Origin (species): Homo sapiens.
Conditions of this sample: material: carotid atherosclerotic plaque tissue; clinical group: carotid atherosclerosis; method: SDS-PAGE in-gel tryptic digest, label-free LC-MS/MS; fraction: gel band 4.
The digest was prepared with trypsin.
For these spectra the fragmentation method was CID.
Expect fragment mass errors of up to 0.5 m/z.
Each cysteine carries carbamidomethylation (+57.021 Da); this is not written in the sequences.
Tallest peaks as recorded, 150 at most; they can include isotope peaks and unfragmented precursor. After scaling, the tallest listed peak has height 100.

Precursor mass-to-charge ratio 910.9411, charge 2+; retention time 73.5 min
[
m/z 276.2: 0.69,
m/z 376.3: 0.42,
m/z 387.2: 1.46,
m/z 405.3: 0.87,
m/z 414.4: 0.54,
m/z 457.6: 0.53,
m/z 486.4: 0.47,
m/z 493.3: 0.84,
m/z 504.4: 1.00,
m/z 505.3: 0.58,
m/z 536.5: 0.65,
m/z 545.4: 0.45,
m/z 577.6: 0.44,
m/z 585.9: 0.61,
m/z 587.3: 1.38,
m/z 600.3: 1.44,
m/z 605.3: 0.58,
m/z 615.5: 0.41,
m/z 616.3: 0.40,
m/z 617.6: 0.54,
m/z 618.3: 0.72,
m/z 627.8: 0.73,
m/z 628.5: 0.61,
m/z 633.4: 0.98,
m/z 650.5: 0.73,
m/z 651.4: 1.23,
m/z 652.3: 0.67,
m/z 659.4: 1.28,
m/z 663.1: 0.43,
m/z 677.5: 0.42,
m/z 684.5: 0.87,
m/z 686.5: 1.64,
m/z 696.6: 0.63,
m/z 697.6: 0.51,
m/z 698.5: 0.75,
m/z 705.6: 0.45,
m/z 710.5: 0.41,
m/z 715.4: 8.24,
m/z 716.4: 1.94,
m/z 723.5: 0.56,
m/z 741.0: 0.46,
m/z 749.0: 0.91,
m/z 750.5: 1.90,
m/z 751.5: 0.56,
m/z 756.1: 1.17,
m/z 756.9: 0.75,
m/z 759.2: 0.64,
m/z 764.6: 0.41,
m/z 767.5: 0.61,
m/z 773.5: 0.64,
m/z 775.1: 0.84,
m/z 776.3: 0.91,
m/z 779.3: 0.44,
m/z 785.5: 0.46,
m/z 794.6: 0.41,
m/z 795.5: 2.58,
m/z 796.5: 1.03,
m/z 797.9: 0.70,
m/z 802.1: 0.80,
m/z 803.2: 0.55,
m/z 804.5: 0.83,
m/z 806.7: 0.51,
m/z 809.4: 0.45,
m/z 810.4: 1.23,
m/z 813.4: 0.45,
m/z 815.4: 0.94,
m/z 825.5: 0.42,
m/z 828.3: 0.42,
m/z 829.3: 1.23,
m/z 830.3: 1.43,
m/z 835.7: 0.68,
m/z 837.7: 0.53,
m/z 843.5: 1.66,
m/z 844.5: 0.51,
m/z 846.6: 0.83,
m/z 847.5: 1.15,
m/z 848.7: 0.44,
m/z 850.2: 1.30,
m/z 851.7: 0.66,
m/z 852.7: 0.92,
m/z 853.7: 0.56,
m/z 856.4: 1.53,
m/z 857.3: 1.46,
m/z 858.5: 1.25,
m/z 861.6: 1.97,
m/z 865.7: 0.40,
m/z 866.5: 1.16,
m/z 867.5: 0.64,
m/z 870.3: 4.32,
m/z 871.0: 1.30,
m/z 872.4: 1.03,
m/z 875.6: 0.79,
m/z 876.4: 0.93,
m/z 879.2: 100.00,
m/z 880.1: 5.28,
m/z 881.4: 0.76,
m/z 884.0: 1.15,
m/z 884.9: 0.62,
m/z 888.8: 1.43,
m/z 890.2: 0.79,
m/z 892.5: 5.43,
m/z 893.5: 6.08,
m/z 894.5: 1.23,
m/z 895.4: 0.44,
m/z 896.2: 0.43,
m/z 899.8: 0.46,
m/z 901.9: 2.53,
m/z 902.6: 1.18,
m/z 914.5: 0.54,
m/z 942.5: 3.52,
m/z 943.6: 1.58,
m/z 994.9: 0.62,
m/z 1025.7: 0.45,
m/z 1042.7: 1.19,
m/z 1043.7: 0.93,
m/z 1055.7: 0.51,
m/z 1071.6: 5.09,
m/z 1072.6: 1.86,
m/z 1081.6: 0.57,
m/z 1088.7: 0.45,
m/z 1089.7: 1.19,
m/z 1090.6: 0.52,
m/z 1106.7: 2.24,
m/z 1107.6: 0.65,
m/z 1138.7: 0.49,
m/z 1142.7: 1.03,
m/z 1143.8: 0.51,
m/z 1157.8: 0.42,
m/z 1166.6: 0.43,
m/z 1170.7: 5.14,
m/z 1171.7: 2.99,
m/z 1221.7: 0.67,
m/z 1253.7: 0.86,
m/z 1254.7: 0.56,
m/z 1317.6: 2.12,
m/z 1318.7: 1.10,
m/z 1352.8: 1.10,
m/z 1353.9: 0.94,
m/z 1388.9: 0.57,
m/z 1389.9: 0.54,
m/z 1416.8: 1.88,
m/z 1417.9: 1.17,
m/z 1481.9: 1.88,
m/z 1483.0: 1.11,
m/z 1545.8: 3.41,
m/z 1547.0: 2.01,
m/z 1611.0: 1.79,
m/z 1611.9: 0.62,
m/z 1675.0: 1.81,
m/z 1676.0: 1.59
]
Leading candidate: RGSIGEN[Deamidated]QVEVM[Oxidation]VEEK (0.98)
Modified residues: deamidation on N7 and oxidation on M12 | Molecular formula: C74H125N21O30S | Calculated monoisotopic mass: 1819.8622 Da | Precursor mass error: +3.0 ppm | Share of listed intensity explained: 17% | Protein: Caldesmon (CALD1, Q05682) | Location: 200-215 | Residues the ladder does not order: R1-N7, Q8-V9, V13-E14, E15-K16
Labelled peaks: 715.4 b7, 1170.7 b11, 1071.6 b10, 942.5 b9, 1545.8 b14, 1171.7 b11 13C, 795.5 y14-H2O 2+, 901.9 precursor-H2O 2+, 1106.7 y9, 1317.6 b12, 1547.0 b14 13C, 716.4 b7 13C, 1072.6 b10 13C, 943.6 b9 13C, 1318.7 b12 13C, 1107.6 y9 13C